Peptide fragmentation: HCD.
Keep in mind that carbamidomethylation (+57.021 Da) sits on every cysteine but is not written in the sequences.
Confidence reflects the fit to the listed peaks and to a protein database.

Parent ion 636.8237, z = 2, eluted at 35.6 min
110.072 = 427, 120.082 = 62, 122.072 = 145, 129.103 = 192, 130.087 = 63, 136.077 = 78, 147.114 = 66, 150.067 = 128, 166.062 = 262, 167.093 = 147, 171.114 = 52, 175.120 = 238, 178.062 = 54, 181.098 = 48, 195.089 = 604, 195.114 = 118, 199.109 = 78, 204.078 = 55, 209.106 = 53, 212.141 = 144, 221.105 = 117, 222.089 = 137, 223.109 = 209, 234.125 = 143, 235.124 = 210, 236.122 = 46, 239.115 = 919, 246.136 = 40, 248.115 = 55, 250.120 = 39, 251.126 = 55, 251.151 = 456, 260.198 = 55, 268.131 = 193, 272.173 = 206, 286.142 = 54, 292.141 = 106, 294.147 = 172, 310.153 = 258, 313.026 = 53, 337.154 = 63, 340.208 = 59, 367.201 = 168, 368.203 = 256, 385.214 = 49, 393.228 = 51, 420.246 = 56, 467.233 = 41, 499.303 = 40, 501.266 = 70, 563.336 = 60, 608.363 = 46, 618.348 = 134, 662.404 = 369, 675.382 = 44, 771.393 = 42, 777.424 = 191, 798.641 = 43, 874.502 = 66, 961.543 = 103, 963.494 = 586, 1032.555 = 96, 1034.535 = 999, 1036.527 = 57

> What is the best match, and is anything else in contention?
1. THAGEDVAVFAR | 0.99

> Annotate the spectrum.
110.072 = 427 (immonium H), 120.082 = 62 (immonium F), 122.072 = 145 (n/a), 129.103 = 192 (n/a), 130.087 = 63 (n/a), 136.077 = 78 (n/a), 147.114 = 66 (n/a), 150.067 = 128 (n/a), 166.062 = 262 (n/a), 167.093 = 147 (n/a), 171.114 = 52 (internal VA), 175.120 = 238 (y1), 178.062 = 54 (n/a), 181.098 = 48 (n/a), 195.089 = 604 (n/a), 195.114 = 118 (n/a), 199.109 = 78 (n/a), 204.078 = 55 (n/a), 209.106 = 53 (internal HA), 212.141 = 144 (n/a), 221.105 = 117 (b2-H2O), 222.089 = 137 (n/a), 223.109 = 209 (n/a), 234.125 = 143 (n/a), 235.124 = 210 (n/a), 236.122 = 46 (n/a), 239.115 = 919 (b2), 246.136 = 40 (n/a), 248.115 = 55 (n/a), 250.120 = 39 (n/a), 251.126 = 55 (n/a), 251.151 = 456 (n/a), 260.198 = 55 (n/a), 268.131 = 193 (n/a), 272.173 = 206 (n/a), 286.142 = 54 (internal DVA), 292.141 = 106 (b3-H2O), 294.147 = 172 (n/a), 310.153 = 258 (b3), 313.026 = 53 (n/a), 337.154 = 63 (n/a), 340.208 = 59 (n/a), 367.201 = 168 (n/a), 368.203 = 256 (n/a), 385.214 = 49 (internal DVAV), 393.228 = 51 (y3), 420.246 = 56 (n/a), 467.233 = 41 (n/a), 499.303 = 40 (n/a), 501.266 = 70 (n/a), 563.336 = 60 (y5), 608.363 = 46 (n/a), 618.348 = 134 (n/a), 662.404 = 369 (y6), 675.382 = 44 (n/a), 771.393 = 42 (n/a), 777.424 = 191 (y7), 798.641 = 43 (n/a), 874.502 = 66 (n/a), 961.543 = 103 (n/a), 963.494 = 586 (y9), 1032.555 = 96 (n/a), 1034.535 = 999 (y10), 1036.527 = 57 (n/a)

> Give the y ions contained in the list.
y1, y3, y5, y6, y7, y9 and y10.